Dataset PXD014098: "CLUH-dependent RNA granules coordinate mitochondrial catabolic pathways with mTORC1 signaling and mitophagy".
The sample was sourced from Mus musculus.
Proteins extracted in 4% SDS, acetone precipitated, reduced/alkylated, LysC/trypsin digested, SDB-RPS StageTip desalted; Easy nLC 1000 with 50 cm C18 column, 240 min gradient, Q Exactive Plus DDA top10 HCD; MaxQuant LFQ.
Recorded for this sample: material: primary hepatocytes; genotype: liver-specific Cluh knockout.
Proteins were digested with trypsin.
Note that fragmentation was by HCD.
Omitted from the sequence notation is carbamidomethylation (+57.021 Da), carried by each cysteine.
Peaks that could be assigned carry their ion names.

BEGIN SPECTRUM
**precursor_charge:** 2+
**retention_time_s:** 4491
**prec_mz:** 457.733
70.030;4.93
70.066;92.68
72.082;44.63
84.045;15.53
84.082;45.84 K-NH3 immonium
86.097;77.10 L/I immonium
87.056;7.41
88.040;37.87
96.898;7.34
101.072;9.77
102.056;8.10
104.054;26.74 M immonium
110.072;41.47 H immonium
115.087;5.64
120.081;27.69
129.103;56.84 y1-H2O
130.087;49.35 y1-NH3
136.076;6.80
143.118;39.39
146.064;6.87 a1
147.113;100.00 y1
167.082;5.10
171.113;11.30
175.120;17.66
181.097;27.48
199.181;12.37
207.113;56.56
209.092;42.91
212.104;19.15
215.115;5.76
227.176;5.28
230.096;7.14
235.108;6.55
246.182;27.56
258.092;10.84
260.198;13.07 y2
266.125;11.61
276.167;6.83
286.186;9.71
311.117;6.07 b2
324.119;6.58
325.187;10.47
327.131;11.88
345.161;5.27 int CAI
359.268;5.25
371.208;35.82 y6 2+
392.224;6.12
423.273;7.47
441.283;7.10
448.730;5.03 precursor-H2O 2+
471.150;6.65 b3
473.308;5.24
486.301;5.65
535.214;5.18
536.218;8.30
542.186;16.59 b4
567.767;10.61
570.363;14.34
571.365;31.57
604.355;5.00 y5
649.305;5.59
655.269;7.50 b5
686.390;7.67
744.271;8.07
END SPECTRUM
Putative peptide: [+42.0106]-MHCAILK (99%)
PTMs: acetylation on the N-terminus
Chemical formula: C39H67N11O10S2
Bonds covered: 6 of 6
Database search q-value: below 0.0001
Neutral mass: 913.451 Da